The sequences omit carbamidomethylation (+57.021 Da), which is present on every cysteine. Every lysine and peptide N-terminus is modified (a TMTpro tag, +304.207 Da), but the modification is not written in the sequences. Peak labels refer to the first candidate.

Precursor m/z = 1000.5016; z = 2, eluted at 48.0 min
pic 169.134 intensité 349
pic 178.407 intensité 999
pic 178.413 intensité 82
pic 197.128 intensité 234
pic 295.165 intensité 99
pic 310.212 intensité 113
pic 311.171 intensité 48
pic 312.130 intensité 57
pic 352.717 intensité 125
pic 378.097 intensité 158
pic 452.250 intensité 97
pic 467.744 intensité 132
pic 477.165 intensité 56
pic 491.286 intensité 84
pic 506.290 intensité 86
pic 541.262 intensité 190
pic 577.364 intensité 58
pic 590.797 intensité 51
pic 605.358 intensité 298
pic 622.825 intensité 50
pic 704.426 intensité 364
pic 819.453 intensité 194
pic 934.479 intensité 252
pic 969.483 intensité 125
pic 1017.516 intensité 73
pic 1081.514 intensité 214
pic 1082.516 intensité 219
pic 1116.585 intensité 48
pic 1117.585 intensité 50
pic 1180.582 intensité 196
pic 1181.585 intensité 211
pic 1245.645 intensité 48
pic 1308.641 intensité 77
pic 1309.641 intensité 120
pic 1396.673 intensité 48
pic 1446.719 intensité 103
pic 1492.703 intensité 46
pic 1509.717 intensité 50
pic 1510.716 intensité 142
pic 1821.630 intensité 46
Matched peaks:
295.17  y2 +LY
491.29  y4 +PV
506.29  b2 +SN
605.36  b3 +V
704.43  b4 +V
819.45  b5 +D
934.48  b6 +D
1081.51  b7 +M[Oxidation]
1180.58  b8 +V
1308.64  b9 +Q
1509.72  b11 +SN
1017.52  b7-CH4SO
1116.59  b8-CH4SO
1492.70  b11-NH3
577.36  a3
310.21  int(PVL)
311.17  int(NPV)
378.10  int(DDM[Oxidation])
477.17  int(VDDM[Oxidation])
1082.52  b7+i
1117.59  b8-CH4SO+i
1181.59  b8+i
1309.64  b9+i
Sequence: SNVVDDM[Oxidation]VQSNPVLY
ID confidence: near certain
Alternative assignments: none close
Mods: oxidation on M7
Cleavages seen: 10 of 14
Source protein: Inositol-3-phosphate synthase 1 (ISYNA1, Q9NPH2)
Observed mass: 1998.989 Da
Peptide ends: one end was not made by the enzyme
Order taken from the database: S1-N2, S10-N11, P12-V13, L14-Y15

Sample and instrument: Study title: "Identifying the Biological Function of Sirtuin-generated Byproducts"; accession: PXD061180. Source organism: Homo sapiens. The study asks whether O-acetyl-ADP-ribose, a byproduct of sirtuin deacetylation, and related metabolites bind proteins. HCT116 cell lysates were treated with water or each metabolite, heated over a temperature gradient, and the soluble proteome was quantified in one TMTpro multiplex using a proteome integral solubility (PISA) assay. The runs are basic reversed-phase fractions of that single multiplex. The sample: strain: HCT116; material: cell lysate; extract: soluble fraction after 48-58 °C heat gradient; multiplexed treatments: water control, O-acetyl-ADP-ribose, ADP-ribose, nicotinamide, NAD, AMP (1 mM each). Protease: trypsin. Data were collected with HCD fragmentation on Orbitrap Fusion Lumos.